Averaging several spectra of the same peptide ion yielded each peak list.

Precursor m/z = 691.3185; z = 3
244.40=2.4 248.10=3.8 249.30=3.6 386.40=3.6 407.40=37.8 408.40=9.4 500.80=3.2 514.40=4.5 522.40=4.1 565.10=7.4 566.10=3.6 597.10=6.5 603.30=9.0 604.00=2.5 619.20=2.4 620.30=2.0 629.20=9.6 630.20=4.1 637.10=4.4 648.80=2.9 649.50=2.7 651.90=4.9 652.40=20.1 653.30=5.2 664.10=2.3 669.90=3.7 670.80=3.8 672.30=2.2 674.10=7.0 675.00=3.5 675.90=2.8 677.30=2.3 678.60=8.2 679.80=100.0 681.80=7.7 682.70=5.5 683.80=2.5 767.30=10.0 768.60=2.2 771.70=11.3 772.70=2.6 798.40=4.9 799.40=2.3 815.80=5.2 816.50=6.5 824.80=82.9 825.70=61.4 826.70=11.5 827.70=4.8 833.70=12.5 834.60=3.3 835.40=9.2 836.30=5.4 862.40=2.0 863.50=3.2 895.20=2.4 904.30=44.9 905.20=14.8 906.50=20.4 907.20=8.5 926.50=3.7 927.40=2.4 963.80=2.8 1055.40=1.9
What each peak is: 248.10 (b(2)-H2O); 407.40 (y(3)); 408.40 (y(3) isotope); 522.40 (y(4)); 603.30 (y(13)+++); 629.20 (b(9)-H2O++ or b(9)-NH3++); 678.60 (y(10)++); 767.30 (b(11)-NH3++ or b(11)-H2O++); 771.70 (y(11)++); 798.40 (y(6)); 799.40 (y(6) isotope); 824.80 (b(12)-H2O++ or b(12)-NH3++); 833.70 (b(12)++); 835.40 (y(12)++); 862.40 (b(6)-H2O); 904.30 (y(13)++); 926.50 (y(7)); 927.40 (y(7) isotope); 1055.40 (y(8))
ID: QHHQWYHEKFEDYPK (confidence 0.99)
Modified residues: none
Elemental formula: C97H126N26O26
Calculated monoisotopic mass: 2070.9337 Da
Matched intensity: 41%
Source protein: 3-oxo-5-alpha-steroid 4-dehydrogenase 1 (Srd5a1, P24008)
Residues: 235-249

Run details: The biological material was derived from Rattus norvegicus. The fragments were produced by CID. Low-resolution MS/MS; allow 0.5 m/z on fragment masses.